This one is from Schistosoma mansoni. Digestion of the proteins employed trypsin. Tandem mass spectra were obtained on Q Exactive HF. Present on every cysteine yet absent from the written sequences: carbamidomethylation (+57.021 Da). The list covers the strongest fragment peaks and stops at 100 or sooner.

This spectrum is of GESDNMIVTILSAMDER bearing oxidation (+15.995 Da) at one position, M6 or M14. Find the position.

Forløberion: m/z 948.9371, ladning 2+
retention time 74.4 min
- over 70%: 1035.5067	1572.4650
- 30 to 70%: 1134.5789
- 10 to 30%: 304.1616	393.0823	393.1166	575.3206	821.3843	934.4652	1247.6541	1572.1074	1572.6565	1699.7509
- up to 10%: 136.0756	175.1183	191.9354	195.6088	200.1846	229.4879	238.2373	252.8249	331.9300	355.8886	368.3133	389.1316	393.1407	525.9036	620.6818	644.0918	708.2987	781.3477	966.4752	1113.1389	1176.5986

GESDNM[Oxidation]IVTILSAMDER, modified at M6. The assignment to M6 agrees with y7 at 821.3843, y9 at 1035.5067 and y10 at 1134.5789, while the assignment to M14 does not.

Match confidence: 0.99
Matched peaks:
* 1035.5067 = y9
* 1134.5789 = y10
* 821.3843 = y7
* 304.1616 = y2
* 1247.6541 = y11
* 934.4652 = y8
* 708.2987 = y6
* 175.1183 = y1
* 389.1316 = b4